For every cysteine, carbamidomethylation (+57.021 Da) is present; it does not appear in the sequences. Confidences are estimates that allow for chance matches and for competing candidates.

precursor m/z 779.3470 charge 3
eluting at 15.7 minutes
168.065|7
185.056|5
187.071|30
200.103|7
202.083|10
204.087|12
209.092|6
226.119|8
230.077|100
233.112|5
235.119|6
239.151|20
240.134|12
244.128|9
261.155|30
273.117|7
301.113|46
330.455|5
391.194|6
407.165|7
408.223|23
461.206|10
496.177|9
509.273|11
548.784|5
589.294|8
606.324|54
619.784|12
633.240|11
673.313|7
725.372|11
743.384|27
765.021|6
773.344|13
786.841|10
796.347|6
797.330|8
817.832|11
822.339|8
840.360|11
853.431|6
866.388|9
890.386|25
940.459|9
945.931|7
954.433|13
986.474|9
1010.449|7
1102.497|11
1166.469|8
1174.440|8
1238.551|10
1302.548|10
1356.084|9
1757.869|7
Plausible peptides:
1. (+43.01)-DAAQKTDTSHHDQDHPTFNK (confidence 99%)
Modifications: carbamylation on the N-terminus
Formula: C96H142N32O37
Monoisotopic mass: 2335.0214 Da
Error: -0.9 ppm
Intensity explained: 62%
Bonds covered: 12 of 19
Species: Homo sapiens
Observed mass: 2335.019 Da
Order taken from the database: D1-A2, T6-D7, T8-H10, H11-D12, Q13-D14, N19-K20
Peak identities: {"b2": 230.077, "y5": 606.324, "b3": 301.113, "y2": 261.155, "y6": 743.384, "y15(2+)": 890.386, "y3": 408.223, "y16(2+)": 954.433, "b7": 773.344, "y10(2+)": 619.784, "y4": 509.273, "y6-H2O": 725.372, "y10": 1238.551, "a2": 202.083, "internal HDQD": 496.177, "y8": 986.474, "y2-NH3": 244.128, "y5-NH3": 589.294, "b14(2+)": 797.330, "a3": 273.117, "internal AQ": 200.103, "y16-NH3(2+)": 945.931, "internal HP": 235.119, "y3-NH3": 391.194}

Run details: Biological source: Homo sapiens. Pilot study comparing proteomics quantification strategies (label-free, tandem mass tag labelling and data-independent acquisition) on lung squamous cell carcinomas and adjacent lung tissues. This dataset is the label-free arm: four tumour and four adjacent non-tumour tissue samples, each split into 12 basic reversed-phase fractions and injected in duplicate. Peptides were fragmented with HCD.